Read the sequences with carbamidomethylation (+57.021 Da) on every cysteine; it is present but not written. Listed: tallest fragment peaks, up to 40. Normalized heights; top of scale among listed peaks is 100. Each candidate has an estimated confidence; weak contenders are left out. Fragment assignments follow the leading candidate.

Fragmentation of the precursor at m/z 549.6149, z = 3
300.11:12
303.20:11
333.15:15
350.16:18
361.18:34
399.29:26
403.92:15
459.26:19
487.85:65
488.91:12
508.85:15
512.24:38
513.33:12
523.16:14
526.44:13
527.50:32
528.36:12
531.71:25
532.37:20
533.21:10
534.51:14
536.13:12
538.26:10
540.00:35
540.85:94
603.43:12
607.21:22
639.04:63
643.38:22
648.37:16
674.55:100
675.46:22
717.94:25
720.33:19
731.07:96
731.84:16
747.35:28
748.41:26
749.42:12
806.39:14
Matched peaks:
ion	m/z
b(3)	300.11
y(3)	399.29
y(6)(2+)	403.92
y(12)(3+)	487.85
y(4)	512.24
y(4) isotope	513.33
y(9)(2+)	603.43
y(10)(2+)	639.04
y(5)	643.38
y(11)(2+)	674.55
y(12)(2+)	731.07
y(6)	806.39
Suggested sequence: GELAARDQYMLHSR
Estimated probability: 99%
Not ruled out: none found
PTMs: none
Molecular formula: C69H111N23O22S
Monoisotopic mass: 1645.7995 Da
Mass error: +14.2 ppm
Explained intensity: 44%
Bond coverage: 8 of 13
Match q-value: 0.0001
Measured neutral mass: 1645.823 Da

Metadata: Sample details: organism: Azotobacter chroococcum; strain: NCIMB 8003; material: cells. Protein cleavage by trypsin. Tandem mass spectra were obtained on Orbitrap Fusion by means of CID fragmentation. MS2 resolution: low (0.5 m/z tolerance).